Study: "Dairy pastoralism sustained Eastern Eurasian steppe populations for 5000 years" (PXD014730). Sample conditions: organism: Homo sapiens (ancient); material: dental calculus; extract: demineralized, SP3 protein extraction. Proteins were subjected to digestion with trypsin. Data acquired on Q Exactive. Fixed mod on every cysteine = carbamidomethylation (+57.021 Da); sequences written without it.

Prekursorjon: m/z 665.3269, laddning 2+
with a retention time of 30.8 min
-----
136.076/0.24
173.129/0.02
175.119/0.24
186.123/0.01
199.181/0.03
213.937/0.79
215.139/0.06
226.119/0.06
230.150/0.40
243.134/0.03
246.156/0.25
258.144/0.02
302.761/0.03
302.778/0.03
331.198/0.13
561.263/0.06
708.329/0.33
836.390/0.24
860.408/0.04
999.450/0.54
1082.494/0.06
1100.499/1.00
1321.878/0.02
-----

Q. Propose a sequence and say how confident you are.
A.
#1 TKTYQFEGEAR - 99%

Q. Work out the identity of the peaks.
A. 136.076 is Imm-Y, 175.119 is y1, 230.150 is b2, 246.156 is y2, 331.198 is b3, 561.263 is y5, 708.329 is y6, 836.390 is y7, 999.450 is y8, 1082.494 is y9-H2O, 1100.499 is y9

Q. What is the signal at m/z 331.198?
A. m/z 331.198 is due to b3, that is, the first 3 residues (TKT), charge 1+.

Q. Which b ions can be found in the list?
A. b2 and b3.

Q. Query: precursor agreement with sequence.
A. We calculate m/z 665.3253, so the error is +2.4 ppm.

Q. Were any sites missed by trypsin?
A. Number missed: 1, directly after K2.